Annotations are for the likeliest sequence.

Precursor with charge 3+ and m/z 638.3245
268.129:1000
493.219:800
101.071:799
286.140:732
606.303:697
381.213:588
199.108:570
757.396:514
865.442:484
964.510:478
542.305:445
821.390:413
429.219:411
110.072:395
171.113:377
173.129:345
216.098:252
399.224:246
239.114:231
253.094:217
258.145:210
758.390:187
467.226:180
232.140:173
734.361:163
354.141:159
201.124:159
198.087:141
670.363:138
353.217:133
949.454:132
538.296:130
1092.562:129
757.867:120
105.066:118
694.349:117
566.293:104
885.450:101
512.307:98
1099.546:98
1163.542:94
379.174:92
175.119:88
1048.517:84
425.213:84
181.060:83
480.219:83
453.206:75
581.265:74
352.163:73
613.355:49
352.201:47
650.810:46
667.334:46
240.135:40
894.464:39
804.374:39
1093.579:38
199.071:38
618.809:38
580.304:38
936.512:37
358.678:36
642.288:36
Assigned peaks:
- Q immonium, 101.07
- H immonium, 110.07
- a2, 171.11
- internal LS-CO, 173.13
- y1, 175.12
- internal QS-H2O, 198.09
- b2, 199.11
- internal LS, 201.12
- internal QS, 216.10
- y2, 232.14
- internal TH, 239.11
- internal HD, 253.09
- a3, 258.15
- b3-H2O, 268.13
- b3, 286.14
- internal HDV, 352.16
- internal LTH, 352.20
- internal THD, 354.14
- y3, 379.17
- b4-H2O, 381.21
- b4, 399.22
- y4-CH4SO, 429.22
- internal THDV, 453.21
- internal LTHD, 467.23
- internal HDVQ, 480.22
- y4, 493.22
- b5, 512.31
- y5-CH4SO, 542.31
- y5, 606.30
- b6, 613.36
- y11-CH4SO++, 618.81
- y11-NH3++, 642.29
- y11++, 650.81
- y6-CH4SO, 670.36
- y6, 734.36
- y7-CH4SO, 757.40
- y13++, 757.87
- y7-NH3, 804.37
- y7, 821.39
- b8, 865.44
- y8-CH4SO, 885.45
- a9, 936.51
- y8, 949.45
- b9, 964.51
- y9, 1048.52
- b10, 1092.56
- y10-CH4SO, 1099.55
- y10, 1163.54
Matches: {"[Formyl]-GLSILTHDVQSQLNM[Oxidation]GR": "85%", "GLS[Formyl]ILTHDVQSQLNM[Oxidation]GR": "5%"}
Calculated mass: 1911.9473 Da | Share of listed intensity explained: 91% | Backbone bonds with an ion: 15 of 16 | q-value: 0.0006 | From protein: Talin rod domain-containing protein 1 (TLNRD1, Q9H1K6) | Organism: Homo sapiens | Order taken from the database: G1-L2

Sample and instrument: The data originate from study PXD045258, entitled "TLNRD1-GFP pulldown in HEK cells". Organism: Homo sapiens. Digestion of the proteins employed trypsin. Acquired on Orbitrap Fusion Lumos with HCD.